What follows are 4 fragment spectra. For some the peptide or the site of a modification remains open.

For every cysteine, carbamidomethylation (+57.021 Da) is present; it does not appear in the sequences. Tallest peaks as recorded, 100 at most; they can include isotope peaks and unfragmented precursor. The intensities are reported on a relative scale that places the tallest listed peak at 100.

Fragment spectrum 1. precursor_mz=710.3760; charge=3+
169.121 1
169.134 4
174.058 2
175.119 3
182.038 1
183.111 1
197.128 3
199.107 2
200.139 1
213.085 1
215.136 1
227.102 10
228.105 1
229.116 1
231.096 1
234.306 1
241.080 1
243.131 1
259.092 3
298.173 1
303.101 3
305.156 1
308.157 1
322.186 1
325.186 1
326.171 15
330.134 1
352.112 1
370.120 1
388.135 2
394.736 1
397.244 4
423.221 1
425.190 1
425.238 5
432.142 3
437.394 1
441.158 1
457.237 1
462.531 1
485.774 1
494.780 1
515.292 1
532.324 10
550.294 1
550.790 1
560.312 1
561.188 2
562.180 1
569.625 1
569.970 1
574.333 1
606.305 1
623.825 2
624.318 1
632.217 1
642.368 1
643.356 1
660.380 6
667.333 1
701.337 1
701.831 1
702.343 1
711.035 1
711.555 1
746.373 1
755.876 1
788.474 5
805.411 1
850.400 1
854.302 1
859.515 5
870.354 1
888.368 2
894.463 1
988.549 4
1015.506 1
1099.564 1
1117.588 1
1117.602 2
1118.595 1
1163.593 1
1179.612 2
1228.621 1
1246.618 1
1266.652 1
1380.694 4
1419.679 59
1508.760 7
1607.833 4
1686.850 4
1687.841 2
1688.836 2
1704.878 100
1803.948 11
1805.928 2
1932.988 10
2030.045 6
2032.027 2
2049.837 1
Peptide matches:
- VPEVPVQNSPSYIRPSGFR (prob. 0.75)
Neutral mass: 2128.106 Da
Peak assignments: 175.119 y1+; 322.186 y2+; 1266.652 y11+; 1380.694 y12+; 1508.760 y13+; 1607.833 y14+; 1704.878 y15+; 1803.948 y16+; 1932.988 y17+; 2030.045 y18+; 197.128 b2+; 326.171 b3+; 425.238 b4+; 746.373 y13-NH3++; 308.157 b3-H2O+; 169.134 a2+; 298.173 a3+; 397.244 a4+; 199.107 internal-PE-CO; 227.102 internal-PE; 229.116 internal-EV; 325.186 internal-PVQ; 423.221 internal-PEVP; 228.105 internal-PE M+1

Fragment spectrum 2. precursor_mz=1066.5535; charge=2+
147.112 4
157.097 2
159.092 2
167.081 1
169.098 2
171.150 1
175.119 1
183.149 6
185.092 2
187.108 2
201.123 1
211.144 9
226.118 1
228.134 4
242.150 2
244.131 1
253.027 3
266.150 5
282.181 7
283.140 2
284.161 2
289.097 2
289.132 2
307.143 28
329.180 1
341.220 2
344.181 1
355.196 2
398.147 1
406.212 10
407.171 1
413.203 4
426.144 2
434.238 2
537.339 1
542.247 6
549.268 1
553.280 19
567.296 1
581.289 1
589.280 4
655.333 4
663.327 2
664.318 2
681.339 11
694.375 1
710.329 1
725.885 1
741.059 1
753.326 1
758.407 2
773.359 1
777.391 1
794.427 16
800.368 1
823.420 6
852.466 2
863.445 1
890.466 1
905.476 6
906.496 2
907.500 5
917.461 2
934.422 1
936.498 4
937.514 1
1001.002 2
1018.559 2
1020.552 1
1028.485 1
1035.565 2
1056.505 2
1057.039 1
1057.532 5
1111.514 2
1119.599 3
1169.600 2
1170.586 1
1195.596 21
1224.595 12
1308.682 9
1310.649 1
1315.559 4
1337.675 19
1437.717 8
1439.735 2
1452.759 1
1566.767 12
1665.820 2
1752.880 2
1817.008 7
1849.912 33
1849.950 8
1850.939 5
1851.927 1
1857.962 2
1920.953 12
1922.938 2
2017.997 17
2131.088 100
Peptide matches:
- IPAPSVEEICQILQFVCK with an M+1 precursor (prob. 0.99)
Calculated mass: 2130.0853 Da
Share of listed intensity explained: 79%
Backbone bonds with an ion: 17 of 17
Neutral mass: 2131.092 Da (M+1 peak)
Residues whose order the peaks leave open: none
Peak assignments: 147.112 y1+; 307.143 y2+; 406.212 y3+; 553.280 y4+; 681.339 y5+; 794.427 y6+; 907.500 y7+; 1035.565 y8+; 1195.596 y9+; 1308.682 y10+; 1437.717 y11+; 1566.767 y12+; 1665.820 y13+; 1752.880 y14+; 1849.912 y15+; 1920.953 y16+; 2017.997 y17+; 211.144 b2+; 282.181 b3+; 694.375 b7+; 823.420 b8+; 936.498 b9+; 1224.595 b11+; 1337.675 b12+; 289.132 y2-H2O+; 664.318 y5-NH3+; 777.391 y6-NH3+; 1001.002 y17-NH3++; 183.149 a2+; 1057.039 p-H2O++; 1057.532 p-NH3++; 2131.088 p+; 157.097 internal-PS-CO; 167.081 internal-PS-H2O; 169.098 internal-PA; 185.092 internal-PS; 187.108 internal-SV; 242.150 internal-QI; 266.150 internal-PAP; 284.161 internal-PSV; 289.097 internal-CQ; 355.196 internal-APSV; 413.203 internal-PSVE; 542.247 internal-PSVEE; 581.289 internal-PAPSVE; 655.333 internal-PSVEEI

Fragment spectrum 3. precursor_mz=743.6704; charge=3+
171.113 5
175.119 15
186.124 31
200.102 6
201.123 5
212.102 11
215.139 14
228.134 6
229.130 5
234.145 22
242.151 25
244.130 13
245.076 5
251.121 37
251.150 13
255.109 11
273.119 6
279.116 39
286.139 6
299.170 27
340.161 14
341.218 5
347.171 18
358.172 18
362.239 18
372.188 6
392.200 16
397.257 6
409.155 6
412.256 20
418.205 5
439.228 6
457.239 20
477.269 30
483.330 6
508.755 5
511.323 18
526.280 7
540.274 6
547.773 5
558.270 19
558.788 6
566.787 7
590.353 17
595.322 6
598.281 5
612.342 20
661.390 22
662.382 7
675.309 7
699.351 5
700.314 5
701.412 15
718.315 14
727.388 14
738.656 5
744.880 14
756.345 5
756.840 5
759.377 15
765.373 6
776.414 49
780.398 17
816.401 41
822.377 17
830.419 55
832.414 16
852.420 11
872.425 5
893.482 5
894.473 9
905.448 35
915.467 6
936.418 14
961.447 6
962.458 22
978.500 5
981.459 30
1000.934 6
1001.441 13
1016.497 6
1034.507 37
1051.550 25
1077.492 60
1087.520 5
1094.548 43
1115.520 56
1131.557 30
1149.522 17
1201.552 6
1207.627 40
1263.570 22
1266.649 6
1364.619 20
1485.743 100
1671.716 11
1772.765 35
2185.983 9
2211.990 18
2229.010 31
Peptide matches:
- [Carbamyl]-GKEVTCFTNDEEDAIDKSK (prob. 0.85)
Calculated mass: 2227.9903 Da
Precursor error: -0.4 ppm
Share of listed intensity explained: 32%
Backbone bonds with an ion: 16 of 18
Neutral mass: 2227.989 Da
Residues whose order the peaks leave open: G1-K2, S18-K19
Peak assignments: 234.145 y2+; 362.239 y3+; 477.269 y4+; 590.353 y5+; 661.390 y6+; 776.414 y7+; 905.448 y8+; 1034.507 y9+; 1149.522 y10+; 1263.570 y11+; 1364.619 y12+; 756.345 y13++; 1671.716 y14+; 1772.765 y15+; 936.418 y16++; 1000.934 y17++; 229.130 b2+; 358.172 b3+; 457.239 b4+; 718.315 b6+; 759.377 y7-NH3+; 1016.497 y9-H2O+; 508.755 y9-H2O++; 212.102 b2-NH3+; 340.161 b3-H2O+; 439.228 b4-H2O+; 540.274 b5-H2O+; 700.314 b6-H2O+; 2229.010 p+; 409.155 internal-TCF; 756.840 y13++ M+1; 1001.441 y17++ M+1

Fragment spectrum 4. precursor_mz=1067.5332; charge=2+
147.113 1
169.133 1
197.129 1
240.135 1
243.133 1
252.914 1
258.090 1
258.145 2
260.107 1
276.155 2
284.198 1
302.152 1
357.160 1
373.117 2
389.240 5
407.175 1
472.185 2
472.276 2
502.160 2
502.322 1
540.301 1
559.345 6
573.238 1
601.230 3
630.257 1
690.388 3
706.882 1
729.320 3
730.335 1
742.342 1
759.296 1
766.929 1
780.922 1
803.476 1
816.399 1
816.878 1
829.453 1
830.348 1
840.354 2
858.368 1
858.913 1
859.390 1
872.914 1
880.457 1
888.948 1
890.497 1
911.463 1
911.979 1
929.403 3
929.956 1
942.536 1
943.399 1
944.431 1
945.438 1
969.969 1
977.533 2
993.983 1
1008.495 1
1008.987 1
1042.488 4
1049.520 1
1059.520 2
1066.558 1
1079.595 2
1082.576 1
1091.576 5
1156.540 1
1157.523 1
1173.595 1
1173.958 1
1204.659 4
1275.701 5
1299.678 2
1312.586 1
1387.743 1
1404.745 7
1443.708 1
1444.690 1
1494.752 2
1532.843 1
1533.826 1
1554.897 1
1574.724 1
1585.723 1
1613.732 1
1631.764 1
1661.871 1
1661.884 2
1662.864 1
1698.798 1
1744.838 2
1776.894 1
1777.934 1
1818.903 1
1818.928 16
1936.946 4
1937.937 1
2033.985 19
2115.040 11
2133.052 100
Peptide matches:
- VPCDEKEALNSSLMGLLEK with an M+1 precursor (prob. 0.99)
Calculated mass: 2132.0493 Da
Share of listed intensity explained: 76%
Backbone bonds with an ion: 18 of 18
Neutral mass: 2133.052 Da (M+1 peak)
Residues whose order the peaks leave open: none
Peak assignments: 147.113 y1+; 276.155 y2+; 389.240 y3+; 502.322 y4+; 559.345 y5+; 690.388 y6+; 803.476 y7+; 890.497 y8+; 977.533 y9+; 1091.576 y10+; 1204.659 y11+; 1275.701 y12+; 1404.745 y13+; 1532.843 y14+; 766.929 y14++; 1661.884 y15+; 1776.894 y16+; 888.948 y16++; 1936.946 y17+; 2033.985 y18+; 197.129 b2+; 357.160 b3+; 472.185 b4+; 601.230 b5+; 729.320 b6+; 858.368 b7+; 929.403 b8+; 1042.488 b9+; 1156.540 b10+; 1574.724 b14+; 1631.764 b15+; 1744.838 b16+; 872.914 b16++; 993.983 b18++; 258.145 y2-H2O+; 1008.495 y18-H2O++; 840.354 b7-H2O+; 1312.586 b12-H2O+; 1613.732 b15-H2O+; 169.133 a2+; 573.238 a5+; 2133.052 p+; 284.198 internal-GLL; 302.152 internal-LMG; 373.117 internal-PCD; 502.160 internal-PCDE; 630.257 internal-PCDEK; 759.296 internal-PCDEKE; 1937.937 y17+ M+1

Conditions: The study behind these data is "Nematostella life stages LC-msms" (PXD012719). Source species: Nematostella vectensis. Proteins were cut into peptides with trypsin. The measurements were made on Q Exactive. Where isotope peaks gave a fragment's charge, it was converted to its singly charged m/z.